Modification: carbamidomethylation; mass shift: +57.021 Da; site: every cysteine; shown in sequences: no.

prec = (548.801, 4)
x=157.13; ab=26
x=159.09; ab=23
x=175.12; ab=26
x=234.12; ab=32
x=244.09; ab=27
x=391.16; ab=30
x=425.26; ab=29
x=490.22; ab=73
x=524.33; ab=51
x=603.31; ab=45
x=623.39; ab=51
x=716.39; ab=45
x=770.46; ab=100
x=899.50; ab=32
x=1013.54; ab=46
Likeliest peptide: IKYISAENFINEFVVHIR (fairly confident)
PTMs: none
Calculated mass: 2191.1790 Da
Share of listed intensity explained: 73%
Bond coverage: 7 of 17
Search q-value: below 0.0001
From protein: Chromosomal replication initiator protein DnaA (dnaA, Q8DWN9)
Organism: Streptococcus mutans
Neutral mass: 2191.175 Da
Interpreted peaks:
  770.46 y6+
  490.22 internal NEFV
  524.33 y4+
  623.39 y5+
  1013.54 y8+
  899.50 y7+
  391.16 internal ENF
  425.26 y3+
  244.09 internal EN
  175.12 y1+

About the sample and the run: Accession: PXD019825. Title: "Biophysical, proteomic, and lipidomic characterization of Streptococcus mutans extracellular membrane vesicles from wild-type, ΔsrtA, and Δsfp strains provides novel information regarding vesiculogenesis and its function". Taxon: Streptococcus mutans serotype C. Sample details: material: cytoplasmic membrane; medium: Terleckyj defined medium; genotype: sfp deletion. Proteolytic enzyme: trypsin. The instrument in this experiment was Q Exactive HF.